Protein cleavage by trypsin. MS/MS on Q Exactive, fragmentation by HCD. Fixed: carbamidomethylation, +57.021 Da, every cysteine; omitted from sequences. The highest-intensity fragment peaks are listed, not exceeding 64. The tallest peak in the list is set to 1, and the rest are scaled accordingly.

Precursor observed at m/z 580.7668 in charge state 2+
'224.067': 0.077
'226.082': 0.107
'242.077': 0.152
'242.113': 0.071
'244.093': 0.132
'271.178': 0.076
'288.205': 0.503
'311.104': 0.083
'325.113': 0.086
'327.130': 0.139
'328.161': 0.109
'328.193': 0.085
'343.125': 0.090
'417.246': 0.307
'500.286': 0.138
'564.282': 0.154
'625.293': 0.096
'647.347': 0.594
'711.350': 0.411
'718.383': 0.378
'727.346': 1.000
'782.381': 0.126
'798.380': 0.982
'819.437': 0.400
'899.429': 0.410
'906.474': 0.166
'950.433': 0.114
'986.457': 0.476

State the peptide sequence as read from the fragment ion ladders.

Charge 2+ and m/z 580.7668 put the neutral mass of the precursor at 1159.519 Da.

Beginning at water plus a proton (19.018), read the y ions from the C-terminus:
y2 288.205: +269.187 = a gap consistent with L/I + R
y3 417.246: +129.041 = E
y4 564.282: +147.036 = M(+15.99)
y5 727.346: +163.064 = Y
y6 798.380: +71.034 = A
y7 899.429: +101.049 = T
y8 986.457: +87.028 = S
From the last y ion up to MH+: 174.07 = maybe S + S

That gives [174.07]STAYM[+15.9949]E[269.187]; these steps do not settle the rest.

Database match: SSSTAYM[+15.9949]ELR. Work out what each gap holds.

SS accounts for the 174.07 gap (calc. 174.064).
LR accounts for the 269.187 gap (calc. 269.185).
Calculated mass 1159.518 Da; observed 1159.519 Da.

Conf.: 99%
Identified fragments:
b3-18: 244.093
y2-17: 271.178
y2: 288.205
internal YM[+15.9949]: 311.104
y3: 417.246
y4-64: 500.286
y4: 564.282
y5: 727.346
y6: 798.380
y7: 899.429
y8: 986.457